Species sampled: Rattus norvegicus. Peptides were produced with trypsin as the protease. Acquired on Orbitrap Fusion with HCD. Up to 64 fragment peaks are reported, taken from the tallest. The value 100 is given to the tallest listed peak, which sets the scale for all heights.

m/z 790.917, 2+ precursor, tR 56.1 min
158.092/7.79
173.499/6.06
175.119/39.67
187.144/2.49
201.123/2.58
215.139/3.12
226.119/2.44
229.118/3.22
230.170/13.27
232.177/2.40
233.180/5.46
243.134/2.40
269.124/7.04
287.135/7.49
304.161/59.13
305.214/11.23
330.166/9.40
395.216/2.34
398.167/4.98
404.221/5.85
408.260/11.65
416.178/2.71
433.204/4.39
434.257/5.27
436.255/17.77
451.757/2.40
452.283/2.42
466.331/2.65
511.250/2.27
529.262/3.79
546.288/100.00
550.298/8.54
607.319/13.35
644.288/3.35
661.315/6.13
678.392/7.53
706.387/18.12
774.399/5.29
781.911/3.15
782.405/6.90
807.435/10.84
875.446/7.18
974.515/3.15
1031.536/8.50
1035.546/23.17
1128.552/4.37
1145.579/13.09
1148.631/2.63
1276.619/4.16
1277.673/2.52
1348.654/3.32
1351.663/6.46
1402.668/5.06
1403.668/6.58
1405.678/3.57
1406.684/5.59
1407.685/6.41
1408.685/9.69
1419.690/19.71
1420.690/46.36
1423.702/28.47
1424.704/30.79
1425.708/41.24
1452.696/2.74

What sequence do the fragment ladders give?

Precursor m/z = 790.917, charge = 2+, neutral mass = 1579.819 Da.

y series, reading in from the C-terminus, initial value water plus a proton (19.018):
y1 175.119: +156.101 = R
y2 304.161: +129.042 = E
y3 433.204: +129.043 = E
y4 546.288: +113.084 = L/I
y5 661.315: +115.027 = D
y6 774.399: +113.084 = L/I
y7 875.446: +101.047 = T
y8 974.515: +99.069 = V
y9 1031.536: +57.021 = G
y10 1145.579: +114.043 = N
Delta (MH+ - last y): 435.25 = M with the terminal +304.21

Reading from the N-terminal end, the b series starts at a proton (1.007):
b1 436.255: +435.248 = M with the terminal +304.21
b2 550.298: +114.043 = N
b3 607.319: +57.021 = G
b4 706.387: +99.068 = V
b5 807.435: +101.048 = T
b7 1035.546: +228.111 = a gap (could be D + L/I, or E + V, or M + P, in either order)
b8 1148.631: +113.085 = L/I
b9 1277.673: +129.042 = E
From the last b ion to the whole peptide (MH+, less water): 285.14 = a gap (could be E + R, or V + W, in either order)

The peptide assignment is [TMTpro]-MNGVTLDLEER, for which the calculated mass is 1579.820 Da. The ladders do not distinguish L from I.

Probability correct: 0.99
Fragment matches:
158.092: y1-NH3
175.119: y1
187.144: int. TL-CO
201.123: int. VT
215.139: int. TL
229.118: int. LD
243.134: int. LE
287.135: y2-NH3
304.161: y2
305.214: intact tag
330.166: int. TLD
408.260: a1
416.178: y3-NH3
433.204: y3
436.255: b1
529.262: y4-NH3
546.288: y4
550.298: b2
607.319: b3
644.288: y5-NH3
661.315: y5
678.392: a4
706.387: b4
774.399: y6
781.911: p-H2O 2+
782.405: p-NH3 2+
807.435: b5
875.446: y7
974.515: y8
1031.536: y9
1035.546: b7
1128.552: y10-NH3
1145.579: y10
1148.631: b8
1277.673: b9